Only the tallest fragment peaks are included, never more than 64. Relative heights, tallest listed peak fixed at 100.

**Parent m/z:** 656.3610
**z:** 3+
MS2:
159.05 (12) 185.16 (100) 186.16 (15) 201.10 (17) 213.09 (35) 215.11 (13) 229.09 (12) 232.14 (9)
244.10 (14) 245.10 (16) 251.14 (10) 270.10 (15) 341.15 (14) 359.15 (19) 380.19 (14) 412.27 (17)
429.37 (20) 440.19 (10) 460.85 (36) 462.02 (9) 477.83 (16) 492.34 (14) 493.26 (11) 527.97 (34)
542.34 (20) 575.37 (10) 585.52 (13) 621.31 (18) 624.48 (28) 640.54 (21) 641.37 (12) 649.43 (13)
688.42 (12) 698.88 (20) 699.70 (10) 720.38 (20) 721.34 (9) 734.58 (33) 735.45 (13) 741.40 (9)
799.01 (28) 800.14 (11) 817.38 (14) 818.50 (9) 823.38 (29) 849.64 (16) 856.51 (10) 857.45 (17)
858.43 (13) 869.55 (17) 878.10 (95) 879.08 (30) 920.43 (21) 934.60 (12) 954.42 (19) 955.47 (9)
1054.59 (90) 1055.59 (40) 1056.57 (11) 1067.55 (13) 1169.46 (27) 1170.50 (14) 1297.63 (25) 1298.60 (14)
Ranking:
  VLGTEAVQDPTK[Label:13C(6)15N(2)]VEAHVR[Label:13C(6)15N(4)]	99%
PTMs: a heavy SILAC label on K12 and a heavy SILAC label on R18; Formula: C72[13C]12H141N19[15N]6O28; Monoisotopic mass: 1966.0603 Da; Precursor error: +0.5 ppm; Share of listed intensity explained: 51%; Cleavages seen: 13 of 17; Protein match: U4/U6 small nuclear ribonucleoprotein Prp3 (PRPF3, O43395); Position in protein: 484-501; Protein's organism: Homo sapiens; Observed mass: 1966.061 Da; Order taken from the database: P10-T11, A15-R18
Explained peaks:
m/z 492.34: y4
m/z 621.31: y5
m/z 720.38: y6
m/z 856.51: y7
m/z 1054.59: y9
m/z 527.97: y9(2+)
m/z 585.52: y10(2+)
m/z 1297.63: y11
m/z 649.43: y11(2+)
m/z 698.88: y12(2+)
m/z 734.58: y13(2+)
m/z 799.01: y14(2+)
m/z 849.64: y15(2+)
m/z 878.10: y16(2+)
m/z 934.60: y17(2+)
m/z 213.09: b2
m/z 270.10: b3
m/z 624.48: b12(2+)
m/z 185.16: y1 or a2
m/z 721.34: y6 M+1
m/z 1055.59: y9 M+1
m/z 1298.60: y11 M+1

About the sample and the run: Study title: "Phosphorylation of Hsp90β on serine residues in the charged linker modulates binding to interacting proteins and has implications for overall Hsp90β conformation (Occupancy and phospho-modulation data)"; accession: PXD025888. Sample source (organism): Homo sapiens. Data were collected on Orbitrap Fusion. Fragments were measured at unit resolution, so match them within 0.5 m/z.